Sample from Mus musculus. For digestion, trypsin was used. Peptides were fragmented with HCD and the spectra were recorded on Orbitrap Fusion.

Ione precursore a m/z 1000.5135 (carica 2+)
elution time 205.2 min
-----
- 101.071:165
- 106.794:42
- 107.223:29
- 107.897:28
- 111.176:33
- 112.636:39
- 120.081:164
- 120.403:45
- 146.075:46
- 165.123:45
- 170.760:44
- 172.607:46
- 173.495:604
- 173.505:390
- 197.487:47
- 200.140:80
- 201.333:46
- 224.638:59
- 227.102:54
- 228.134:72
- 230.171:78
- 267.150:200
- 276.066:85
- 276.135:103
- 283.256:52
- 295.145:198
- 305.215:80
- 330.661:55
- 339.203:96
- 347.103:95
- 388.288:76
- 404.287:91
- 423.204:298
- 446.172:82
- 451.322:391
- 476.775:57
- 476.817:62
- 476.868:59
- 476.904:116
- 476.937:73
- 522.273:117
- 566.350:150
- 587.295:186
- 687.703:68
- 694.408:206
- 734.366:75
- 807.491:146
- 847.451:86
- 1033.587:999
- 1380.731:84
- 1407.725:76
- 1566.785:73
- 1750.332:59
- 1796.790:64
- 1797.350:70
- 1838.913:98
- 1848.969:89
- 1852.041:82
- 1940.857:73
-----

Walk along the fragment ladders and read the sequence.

The precursor m/z of 1000.5135 at charge 2+ translates to a neutral mass of 1999.012 Da.

y ladder, starting at 19.018 for water plus a proton, read from the C-terminus:
y1 451.322: +432.304 = K(+304.21)
y2 566.350: +115.028 = D
y3 694.408: +128.058 = Q
y4 807.491: +113.083 = L/I
y6 1033.587: +226.096 = a gap that fits E + P (order open)
y? 1407.725: +374.138 = an unread stretch
Whole peptide (MH+) minus the last y ion: 592.29 = an unread stretch

b series, reading in from the N-terminus, initial value a proton (1.007):
b2 295.145: +294.138 = a mass that would fit F + F
b3 423.204: +128.059 = Q
b4 522.273: +99.069 = V

b 522.273 plus y 1407.725 differs from the neutral mass plus two protons by 71.03 = A

Combined: [gap 294.138]QVA[gap 374.138][gap 226.096]LQDK(tmtpro). These steps give only the mass of each gap. Mass does not tell L from I, so L stands for either.

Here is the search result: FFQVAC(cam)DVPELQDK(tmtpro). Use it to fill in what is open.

FF weighs 294.137, for the gap of 294.138.
C(cam)DV weighs 374.126, for the gap of 374.138.
PE weighs 226.095, for the gap of 226.096.
Its calculated mass is 1999.005 Da, and the precursor gives 1999.012.

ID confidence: 0.99
Ion assignments:
101.071	imm Q
120.081	imm F
200.140	int(QV-CO)
227.102	int(PE)
228.134	int(QV)
267.150	a2+
276.066	int(C(cam)D)
276.135	int(FQ)
295.145	b2+
305.215	whole tag
347.103	int(AC(cam)D)
423.204	b3+
446.172	int(VAC(cam)D)
451.322	y1+
522.273	b4+
566.350	y2+
694.408	y3+
807.491	y4+
1033.587	y6+
1407.725	y9+